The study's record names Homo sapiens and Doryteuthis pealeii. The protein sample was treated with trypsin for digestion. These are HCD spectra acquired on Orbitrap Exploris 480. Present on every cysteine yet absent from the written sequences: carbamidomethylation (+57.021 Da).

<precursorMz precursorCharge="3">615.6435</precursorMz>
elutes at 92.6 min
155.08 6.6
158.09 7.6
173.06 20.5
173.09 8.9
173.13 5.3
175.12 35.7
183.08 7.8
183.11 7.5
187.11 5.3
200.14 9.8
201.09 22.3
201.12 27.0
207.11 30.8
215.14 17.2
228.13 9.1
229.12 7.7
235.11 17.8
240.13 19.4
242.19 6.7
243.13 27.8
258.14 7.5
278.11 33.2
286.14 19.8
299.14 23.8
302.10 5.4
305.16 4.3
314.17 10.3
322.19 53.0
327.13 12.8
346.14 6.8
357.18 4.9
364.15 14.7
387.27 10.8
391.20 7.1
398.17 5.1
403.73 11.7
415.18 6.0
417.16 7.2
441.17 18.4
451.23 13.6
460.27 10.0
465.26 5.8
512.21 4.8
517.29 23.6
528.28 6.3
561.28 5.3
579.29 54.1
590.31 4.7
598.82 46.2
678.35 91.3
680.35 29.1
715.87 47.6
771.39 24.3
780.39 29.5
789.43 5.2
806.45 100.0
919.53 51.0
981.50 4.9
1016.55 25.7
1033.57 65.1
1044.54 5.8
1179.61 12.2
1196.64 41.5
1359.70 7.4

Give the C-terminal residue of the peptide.
R = arginine.

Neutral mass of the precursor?
1843.909 Da = 3 × (m/z − 1.00728).

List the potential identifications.
GDIEAYYNLKVQEFR
Confidence: near certain

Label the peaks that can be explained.
158.09 -> y1-NH3, 173.06 -> b2, 173.09 -> internal EA-CO, 175.12 -> y1, 183.08 -> internal EA-H2O, 200.14 -> internal NL-CO, 201.09 -> internal EA, 201.12 -> internal DI-CO, 207.11 -> internal AY-CO, 215.14 -> internal IE-CO, 228.13 -> internal NL, 229.12 -> internal DI, 235.11 -> internal AY, 242.19 -> internal LK, 243.13 -> internal IE, 258.14 -> a3, 278.11 -> internal YN, 286.14 -> b3, 299.14 -> internal YY-CO, 305.16 -> y2-NH3, 314.17 -> internal IEA, 322.19 -> y2, 327.13 -> internal YY, 346.14 -> internal EAY-H2O, 357.18 -> internal VQE, 364.15 -> internal EAY, 391.20 -> internal YNL, 398.17 -> internal AYY, 403.73 -> y6^2, 415.18 -> b4, 441.17 -> internal YYN, 451.23 -> y3, 460.27 -> y7^2, 512.21 -> internal AYYN, 517.29 -> y8^2, 561.28 -> y4-H2O, 579.29 -> y4, 590.31 -> y9-NH3^2, 598.82 -> y9^2, 678.35 -> y5, 680.35 -> y10^2, 715.87 -> y11^2, 771.39 -> y12-H2O^2, 780.39 -> y12^2, 789.43 -> y6-NH3, 806.45 -> y6, 919.53 -> y7, 1016.55 -> y8-NH3, 1033.57 -> y8, 1179.61 -> y9-NH3, 1196.64 -> y9, 1359.70 -> y10

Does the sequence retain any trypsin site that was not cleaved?
Total missed: 1 (after K10).